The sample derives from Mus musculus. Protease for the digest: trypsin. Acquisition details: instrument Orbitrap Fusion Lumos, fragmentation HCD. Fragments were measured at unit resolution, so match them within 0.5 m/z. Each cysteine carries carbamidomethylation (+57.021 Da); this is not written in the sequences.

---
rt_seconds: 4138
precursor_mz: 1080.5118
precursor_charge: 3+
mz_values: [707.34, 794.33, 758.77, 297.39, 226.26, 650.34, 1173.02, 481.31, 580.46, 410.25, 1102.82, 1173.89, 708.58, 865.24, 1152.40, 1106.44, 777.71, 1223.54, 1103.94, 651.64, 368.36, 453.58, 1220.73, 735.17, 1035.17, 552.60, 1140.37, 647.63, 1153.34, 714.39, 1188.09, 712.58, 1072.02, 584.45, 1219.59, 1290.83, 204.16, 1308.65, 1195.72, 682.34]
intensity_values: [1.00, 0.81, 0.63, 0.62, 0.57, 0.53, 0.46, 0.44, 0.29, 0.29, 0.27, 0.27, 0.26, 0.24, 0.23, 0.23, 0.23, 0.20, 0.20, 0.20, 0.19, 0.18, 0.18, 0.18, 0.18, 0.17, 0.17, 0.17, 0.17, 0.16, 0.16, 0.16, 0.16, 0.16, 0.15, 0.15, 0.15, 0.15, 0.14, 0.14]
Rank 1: FCQEFQHYPAMGGVAPQALAVAASGPGSSFR with an M+1 precursor (confidence 0.70); else FCQEFQHYPAMGGVAPQ(deam)ALAVAASGPGSSFR (confidence 0.15)
Protein: Pregnancy zone protein (Pzp, Q61838)
Taxon: Mus musculus
Measured neutral mass: 3238.514 Da (M+1 peak)
Fragment assignments for the leading candidate: 650.34 = y6 | 707.34 = y7 +G | 794.33 = y8 +S | 865.24 = y9 +A | 1106.44 = y12 +AVA | 1219.59 = y13 +L | 1290.83 = y14 +A | 758.77 = y16^2 +PQ | 1140.37 = b8 | 1308.65 = b10 +PA | 777.71 = b13^2 +MGG | 1102.82 = b20^2 | 1152.40 = b21^2 +V | 1223.54 = b23^2 +AA